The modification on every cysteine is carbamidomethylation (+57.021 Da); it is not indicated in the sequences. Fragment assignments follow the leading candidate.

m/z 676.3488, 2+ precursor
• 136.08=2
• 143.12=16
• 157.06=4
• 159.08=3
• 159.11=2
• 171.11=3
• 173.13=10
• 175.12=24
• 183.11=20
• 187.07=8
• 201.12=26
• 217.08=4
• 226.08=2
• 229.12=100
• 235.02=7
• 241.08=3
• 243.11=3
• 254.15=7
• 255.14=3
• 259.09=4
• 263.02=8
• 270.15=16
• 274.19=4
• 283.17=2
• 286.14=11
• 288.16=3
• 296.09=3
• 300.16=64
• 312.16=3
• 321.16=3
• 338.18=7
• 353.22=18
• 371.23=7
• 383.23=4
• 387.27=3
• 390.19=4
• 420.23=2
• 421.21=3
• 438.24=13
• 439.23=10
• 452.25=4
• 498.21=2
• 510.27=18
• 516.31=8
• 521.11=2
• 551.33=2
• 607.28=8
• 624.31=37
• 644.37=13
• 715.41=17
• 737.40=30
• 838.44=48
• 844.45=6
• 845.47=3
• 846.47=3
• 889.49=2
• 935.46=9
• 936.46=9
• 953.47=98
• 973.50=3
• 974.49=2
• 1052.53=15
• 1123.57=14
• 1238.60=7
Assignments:
175.12: y1
338.18: y2
439.23: y3
510.27: y4
624.31: y5
737.40: y6
838.44: y7
953.47: y8
1052.53: y9
1123.57: y10
1238.60: y11
229.12: b2
300.16: b3
321.16: y2-NH3
607.28: y5-NH3
935.46: y8-H2O
936.46: y8-NH3
201.12: a2
143.12: AV-CO internal
159.08: DA-CO internal
171.11: AV internal
187.07: DA internal
217.08: DT internal
286.14: DAV internal
136.08: Y immonium
ID: IDAVDTLNATYR (secure, 99%)
Modifications: none; Chemical formula: C58H94N16O21; Error: +3.8 ppm; Matched intensity: 72%; Taxon: Homo sapiens

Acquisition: Sample origin: Homo sapiens. Tandem mass spectra were obtained by HCD.